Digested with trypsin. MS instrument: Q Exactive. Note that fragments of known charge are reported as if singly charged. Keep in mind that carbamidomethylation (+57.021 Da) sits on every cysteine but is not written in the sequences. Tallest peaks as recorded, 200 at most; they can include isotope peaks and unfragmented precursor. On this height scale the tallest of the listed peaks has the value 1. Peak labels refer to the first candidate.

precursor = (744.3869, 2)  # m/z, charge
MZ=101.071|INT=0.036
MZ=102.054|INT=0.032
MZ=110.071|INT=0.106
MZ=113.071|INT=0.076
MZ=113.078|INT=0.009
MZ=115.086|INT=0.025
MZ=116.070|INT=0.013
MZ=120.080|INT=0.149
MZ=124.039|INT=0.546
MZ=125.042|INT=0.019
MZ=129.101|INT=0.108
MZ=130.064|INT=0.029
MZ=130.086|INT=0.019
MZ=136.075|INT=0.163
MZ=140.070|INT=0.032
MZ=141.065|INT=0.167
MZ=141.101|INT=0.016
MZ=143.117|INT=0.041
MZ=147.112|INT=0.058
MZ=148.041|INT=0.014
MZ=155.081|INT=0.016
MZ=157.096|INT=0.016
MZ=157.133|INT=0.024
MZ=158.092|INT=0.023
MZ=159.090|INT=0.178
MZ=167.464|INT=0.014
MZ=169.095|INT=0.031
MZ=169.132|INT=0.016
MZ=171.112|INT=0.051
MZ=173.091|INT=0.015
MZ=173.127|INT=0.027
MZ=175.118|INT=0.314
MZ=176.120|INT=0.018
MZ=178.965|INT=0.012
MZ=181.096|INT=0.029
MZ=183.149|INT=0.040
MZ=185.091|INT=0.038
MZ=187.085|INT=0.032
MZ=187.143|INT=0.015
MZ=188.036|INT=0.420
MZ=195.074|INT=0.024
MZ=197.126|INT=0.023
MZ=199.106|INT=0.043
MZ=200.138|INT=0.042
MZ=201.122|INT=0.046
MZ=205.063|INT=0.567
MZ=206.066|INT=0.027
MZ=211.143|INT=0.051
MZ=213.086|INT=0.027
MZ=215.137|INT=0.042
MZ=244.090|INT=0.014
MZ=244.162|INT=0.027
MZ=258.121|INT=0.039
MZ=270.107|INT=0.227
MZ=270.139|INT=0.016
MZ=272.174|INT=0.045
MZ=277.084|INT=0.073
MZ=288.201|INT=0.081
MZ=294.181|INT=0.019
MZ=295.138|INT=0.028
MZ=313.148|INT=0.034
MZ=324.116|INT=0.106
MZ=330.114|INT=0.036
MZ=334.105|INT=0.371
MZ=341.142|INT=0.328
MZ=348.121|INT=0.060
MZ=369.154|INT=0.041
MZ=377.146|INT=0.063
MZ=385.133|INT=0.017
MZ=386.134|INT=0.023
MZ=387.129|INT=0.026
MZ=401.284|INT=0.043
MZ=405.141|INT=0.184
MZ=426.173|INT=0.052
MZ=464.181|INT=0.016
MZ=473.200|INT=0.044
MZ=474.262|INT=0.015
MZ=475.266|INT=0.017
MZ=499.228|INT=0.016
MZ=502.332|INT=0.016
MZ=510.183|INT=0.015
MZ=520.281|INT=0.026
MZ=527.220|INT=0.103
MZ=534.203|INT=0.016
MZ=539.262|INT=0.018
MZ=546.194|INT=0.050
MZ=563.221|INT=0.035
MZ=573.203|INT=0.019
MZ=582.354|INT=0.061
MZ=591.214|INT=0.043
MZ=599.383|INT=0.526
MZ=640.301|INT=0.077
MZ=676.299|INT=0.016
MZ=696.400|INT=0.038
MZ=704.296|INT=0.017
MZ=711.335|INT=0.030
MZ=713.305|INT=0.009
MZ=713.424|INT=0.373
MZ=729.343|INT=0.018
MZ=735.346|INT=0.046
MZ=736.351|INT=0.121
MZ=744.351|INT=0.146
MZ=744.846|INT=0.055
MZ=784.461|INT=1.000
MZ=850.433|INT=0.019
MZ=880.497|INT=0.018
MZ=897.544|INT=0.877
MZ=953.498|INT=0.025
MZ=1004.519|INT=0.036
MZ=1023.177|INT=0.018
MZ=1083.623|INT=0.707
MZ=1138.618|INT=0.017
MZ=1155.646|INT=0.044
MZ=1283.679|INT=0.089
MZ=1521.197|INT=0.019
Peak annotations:
175.118,y1 +R
288.201,y2 +L
401.284,y3 +L
502.332,y4 +T
599.383,y5 +P
713.424,y6 +N
784.461,y7 +A
897.544,y8 +L
1083.623,y9 +W
205.063,b2 +GM[+15.9949]
334.105,b3 +E
405.141,b4 +A
591.214,b5 +W
704.296,b6 +L
158.092,y1-NH3
582.354,y5-NH3
696.400,y6-NH3
141.065,b2-CH4SO
270.107,b3-CH4SO
341.142,b4-CH4SO
387.129,b4-H2O
527.220,b5-CH4SO
573.203,b5-H2O
640.301,b6-CH4SO
377.146,a4
563.221,a5
171.112,PT-CO internal
181.096,PT-H2O internal
187.143,TL-CO internal
197.126,TL-H2O internal
199.106,PT internal
215.137,TL internal
258.121,AW internal
277.084,M[+15.9949]E internal
295.138,NPT-H2O internal
313.148,NPT internal
348.121,M[+15.9949]EA internal
102.054,imm. E
159.090,imm. W
176.120,y1 iso1
206.066,b2 iso1
Proposed sequence: GM[+15.9949]EAWLANPTLLR (0.99)
Modified residues: oxidation on M2; Molecular formula: C66H106N18O19S; Calculated monoisotopic mass: 1486.7602 Da; Bond coverage: 11 of 12; Neutral mass: 1486.759 Da